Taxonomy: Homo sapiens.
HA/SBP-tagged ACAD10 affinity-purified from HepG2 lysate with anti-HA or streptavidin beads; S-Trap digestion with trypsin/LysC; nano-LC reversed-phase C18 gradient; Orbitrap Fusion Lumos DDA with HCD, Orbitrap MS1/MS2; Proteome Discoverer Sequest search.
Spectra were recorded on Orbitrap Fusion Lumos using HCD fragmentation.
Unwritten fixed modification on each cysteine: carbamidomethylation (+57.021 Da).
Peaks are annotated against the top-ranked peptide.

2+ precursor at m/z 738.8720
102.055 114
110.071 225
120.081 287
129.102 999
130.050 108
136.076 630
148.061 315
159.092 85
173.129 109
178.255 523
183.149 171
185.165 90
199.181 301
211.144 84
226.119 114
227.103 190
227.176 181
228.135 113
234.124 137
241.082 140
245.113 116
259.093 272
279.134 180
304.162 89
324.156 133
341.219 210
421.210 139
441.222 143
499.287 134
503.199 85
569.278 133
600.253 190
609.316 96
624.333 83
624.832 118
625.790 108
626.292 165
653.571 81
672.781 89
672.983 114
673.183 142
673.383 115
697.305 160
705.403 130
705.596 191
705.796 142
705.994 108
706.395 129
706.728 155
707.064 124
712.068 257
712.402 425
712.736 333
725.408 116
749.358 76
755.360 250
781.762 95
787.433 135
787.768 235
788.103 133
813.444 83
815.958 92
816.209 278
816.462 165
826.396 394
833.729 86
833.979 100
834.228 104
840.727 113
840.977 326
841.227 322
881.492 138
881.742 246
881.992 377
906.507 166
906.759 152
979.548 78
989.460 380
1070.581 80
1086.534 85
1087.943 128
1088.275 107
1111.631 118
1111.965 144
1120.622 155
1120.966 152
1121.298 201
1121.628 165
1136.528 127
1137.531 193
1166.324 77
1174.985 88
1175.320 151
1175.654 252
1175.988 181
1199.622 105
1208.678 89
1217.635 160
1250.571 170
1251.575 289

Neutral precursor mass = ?
Using (m/z − 1.00728) × 2, the mass is 1475.729 Da.

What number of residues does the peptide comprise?
The peptide has 11 residues.

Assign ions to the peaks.
102.055 -> imm E, 110.071 -> imm H, 120.081 -> imm F, 130.050 -> y1-H2O, 136.076 -> imm Y, 148.061 -> y1, 159.092 -> imm W, 199.181 -> a2, 227.176 -> b2, 304.162 -> y2, 341.219 -> b3, 441.222 -> y3, 569.278 -> y4, 625.790 -> y9++, 626.292 -> y9++ 13C, 755.360 -> y5, 826.396 -> y6, 989.460 -> y7, 1136.528 -> y8, 1250.571 -> y9

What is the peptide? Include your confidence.
LLNFYAWQHRE 99%

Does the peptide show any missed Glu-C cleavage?
None.

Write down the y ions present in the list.
y1, y2, y3, y4, y5, y6, y7, y8 and y9.